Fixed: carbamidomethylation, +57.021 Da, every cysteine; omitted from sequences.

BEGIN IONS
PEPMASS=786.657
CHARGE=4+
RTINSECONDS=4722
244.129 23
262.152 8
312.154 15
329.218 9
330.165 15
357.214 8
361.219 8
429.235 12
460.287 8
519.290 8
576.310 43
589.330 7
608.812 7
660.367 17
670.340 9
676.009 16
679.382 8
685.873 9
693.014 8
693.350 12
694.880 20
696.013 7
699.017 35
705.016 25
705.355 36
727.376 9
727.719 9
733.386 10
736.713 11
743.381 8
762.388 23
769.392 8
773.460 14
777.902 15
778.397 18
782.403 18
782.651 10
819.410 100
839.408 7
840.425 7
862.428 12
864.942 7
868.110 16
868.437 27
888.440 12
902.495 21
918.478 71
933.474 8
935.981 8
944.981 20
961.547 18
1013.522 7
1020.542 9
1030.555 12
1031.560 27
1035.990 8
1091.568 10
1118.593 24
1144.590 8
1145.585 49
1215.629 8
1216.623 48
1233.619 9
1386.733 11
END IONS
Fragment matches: 819.410 is y_8, 918.478 is y_9, 576.310 is y_6, 705.355 is b_19(3+) M+1, 868.437 is y_24(3+) M+1, 1031.560 is y_10, 705.016 is b_19(3+), 1118.593 is y_11, 762.388 is y_7, 944.981 is b_17(2+), 782.403 is precursor-NH3(4+), 676.009 is b_18(3+), 868.110 is y_24(3+), 312.154 is b_3-H2O, 330.165 is b_3, 888.440 is b_16(2+), 429.235 is b_4, 782.651 is precursor-NH3(4+) M+1, 357.214 is internal-SIVG, 519.290 is y_5, 935.981 is b_17-H2O(2+), 679.382 is b_6, 933.474 is y_17(2+), 864.942 is y_16(2+)
Suggested sequence: ESIVLHGATLQEHTCVLHSIVGWGSTVGR
Chance of being right: 0.99
Alternative assignments: n/a
Mods: only the fixed ones | Elemental formula: C137H219N41O42S | Bonds covered: 15 of 28 | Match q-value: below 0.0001 | Neutral mass: 3142.599 Da | Residues whose order the peaks leave open: E1-I3, G7-E12, T14-V16, S25-R29

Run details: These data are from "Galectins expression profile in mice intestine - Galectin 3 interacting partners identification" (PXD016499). This one is from Mus musculus. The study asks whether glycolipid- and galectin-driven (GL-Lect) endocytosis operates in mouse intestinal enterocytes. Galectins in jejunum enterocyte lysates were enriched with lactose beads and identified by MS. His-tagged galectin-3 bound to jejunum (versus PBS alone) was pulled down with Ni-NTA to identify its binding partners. The sample: strain: C57BL/6; material: jejunum enterocytes. Digestion protease: trypsin. Fragmentation was carried out by HCD.